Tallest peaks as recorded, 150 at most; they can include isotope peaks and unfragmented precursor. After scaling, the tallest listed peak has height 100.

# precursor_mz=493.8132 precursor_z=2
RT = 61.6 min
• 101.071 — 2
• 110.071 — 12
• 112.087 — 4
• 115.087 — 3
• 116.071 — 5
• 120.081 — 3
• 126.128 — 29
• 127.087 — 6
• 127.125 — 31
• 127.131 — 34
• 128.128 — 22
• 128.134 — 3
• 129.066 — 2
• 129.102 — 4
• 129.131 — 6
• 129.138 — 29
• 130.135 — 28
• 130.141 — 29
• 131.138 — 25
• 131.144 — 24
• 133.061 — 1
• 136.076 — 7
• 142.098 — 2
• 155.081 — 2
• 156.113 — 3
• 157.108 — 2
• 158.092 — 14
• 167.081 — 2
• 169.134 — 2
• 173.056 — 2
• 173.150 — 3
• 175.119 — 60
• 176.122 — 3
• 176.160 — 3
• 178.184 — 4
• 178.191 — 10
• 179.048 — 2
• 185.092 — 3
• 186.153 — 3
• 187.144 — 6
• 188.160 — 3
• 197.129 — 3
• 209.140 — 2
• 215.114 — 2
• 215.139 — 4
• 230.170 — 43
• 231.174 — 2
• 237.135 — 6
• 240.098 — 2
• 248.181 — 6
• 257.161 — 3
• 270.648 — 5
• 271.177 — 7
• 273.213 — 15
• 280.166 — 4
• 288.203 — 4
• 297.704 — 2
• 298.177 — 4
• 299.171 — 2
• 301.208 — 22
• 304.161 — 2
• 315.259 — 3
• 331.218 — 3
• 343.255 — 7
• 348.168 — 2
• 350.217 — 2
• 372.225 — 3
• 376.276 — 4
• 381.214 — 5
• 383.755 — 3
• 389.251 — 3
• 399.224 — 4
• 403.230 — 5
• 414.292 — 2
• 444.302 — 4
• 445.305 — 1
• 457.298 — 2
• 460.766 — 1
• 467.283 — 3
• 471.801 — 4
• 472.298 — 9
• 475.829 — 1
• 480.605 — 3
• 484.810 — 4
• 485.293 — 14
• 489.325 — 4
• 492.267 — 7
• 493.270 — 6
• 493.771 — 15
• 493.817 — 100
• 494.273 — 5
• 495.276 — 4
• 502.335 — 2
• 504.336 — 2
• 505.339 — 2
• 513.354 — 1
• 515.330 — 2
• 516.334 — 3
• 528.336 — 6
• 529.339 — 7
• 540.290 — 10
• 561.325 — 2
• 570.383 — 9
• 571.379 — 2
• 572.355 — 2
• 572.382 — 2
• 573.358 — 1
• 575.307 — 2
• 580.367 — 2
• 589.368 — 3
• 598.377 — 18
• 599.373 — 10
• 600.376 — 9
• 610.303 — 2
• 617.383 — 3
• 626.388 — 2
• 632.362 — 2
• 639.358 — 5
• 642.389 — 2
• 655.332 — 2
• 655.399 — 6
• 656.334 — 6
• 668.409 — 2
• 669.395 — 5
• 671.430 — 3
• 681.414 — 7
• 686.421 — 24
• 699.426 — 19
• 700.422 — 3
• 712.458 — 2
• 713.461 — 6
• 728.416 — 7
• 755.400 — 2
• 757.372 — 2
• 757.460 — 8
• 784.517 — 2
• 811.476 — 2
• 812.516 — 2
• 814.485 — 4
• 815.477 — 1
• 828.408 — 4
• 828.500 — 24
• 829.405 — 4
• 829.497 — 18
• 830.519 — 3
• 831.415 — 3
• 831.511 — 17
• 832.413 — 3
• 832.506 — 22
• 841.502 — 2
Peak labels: 175.119 [y1 +R], 288.203 [y2 +L], 389.251 [y3 +T], 502.335 [y4 +L], 589.368 [y5 +S], 686.421 [y6 +P], 301.208 [b1 +[TMT6plex]-A], 485.293 [b3 +PS], 598.377 [b4 +L], 699.426 [b5 +T], 812.516 [b6 +L], 157.108 [y1-H2O], 158.092 [y1-NH3], 271.177 [y2-NH3], 372.225 [y3-NH3], 668.409 [y6-H2O], 669.395 [y6-NH3], 467.283 [b3-H2O], 580.367 [b4-H2O], 681.414 [b5-H2O], 273.213 [a1], 457.298 [a3], 570.383 [a4], 671.430 [a5], 784.517 [a6], 484.810 [precursor-H2O²⁺], 493.817 [precursor²⁺], 280.166 [int PSL-H2O], 298.177 [int PSL], 399.224 [int PSLT], 112.087 [immonium R-NH3], 230.170 [tag ion], 126.128 [reporter], 127.125 [reporter], 127.131 [reporter], 128.128 [reporter], 128.134 [reporter], 129.131 [reporter], 129.138 [reporter], 130.135 [reporter], 130.141 [reporter], 131.138 [reporter], 131.144 [reporter], 176.122 [y1 isotope], 231.174 [tag ion isotope]
Top candidate: [TMT6plex]-APSLTLR
ID confidence: 95%
Mods: a TMT 6/10/11-plex tag on the N-terminus | Calculated mass: 985.6123 Da | Bonds covered: 6 of 6 | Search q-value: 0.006 | From protein: TLC domain-containing protein 3A (TLCD3A, Q8TBR7) | Residues: 105-111

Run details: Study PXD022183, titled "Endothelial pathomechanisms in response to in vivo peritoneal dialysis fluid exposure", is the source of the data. This one is from Homo sapiens. The protein sample was treated with trypsin for digestion. Spectra were acquired by HCD fragmentation; the instrument was Q Exactive.